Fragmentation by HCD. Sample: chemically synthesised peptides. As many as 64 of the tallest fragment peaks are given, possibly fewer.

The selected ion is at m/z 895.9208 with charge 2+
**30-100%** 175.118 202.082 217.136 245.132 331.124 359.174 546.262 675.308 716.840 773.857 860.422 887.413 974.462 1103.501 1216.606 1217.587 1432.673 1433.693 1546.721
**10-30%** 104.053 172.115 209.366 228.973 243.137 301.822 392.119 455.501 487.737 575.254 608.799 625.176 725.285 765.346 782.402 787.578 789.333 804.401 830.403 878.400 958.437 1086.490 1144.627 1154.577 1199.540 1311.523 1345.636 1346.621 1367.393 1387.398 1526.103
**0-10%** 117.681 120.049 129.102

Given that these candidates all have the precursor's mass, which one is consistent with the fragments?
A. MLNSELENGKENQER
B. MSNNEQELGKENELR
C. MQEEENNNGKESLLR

(A)
Series b and y, matched ions: 18 for A, 2 for B and 3 for C.

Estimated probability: 0.99
What each peak is: y9 = 1103.50, a2 = 217.14, y8 = 974.46, y10 = 1216.61, y7 = 860.42, b2 = 245.13, y13(2+) = 773.86, y5 = 675.31, y12(2+) = 716.84, y12 = 1432.67, y13 = 1546.72, y1 = 175.12, p-17(2+) = 887.41, int. NS = 202.08, b3 = 359.17, int. NSE = 331.12, y4 = 546.26, y11 = 1345.64, y9-17 = 1086.49, y10(2+) = 608.80, b5 = 575.25, y8(2+) = 487.74, y13-17(2+) = 765.35, M immonium = 104.05, y14(2+) = 830.40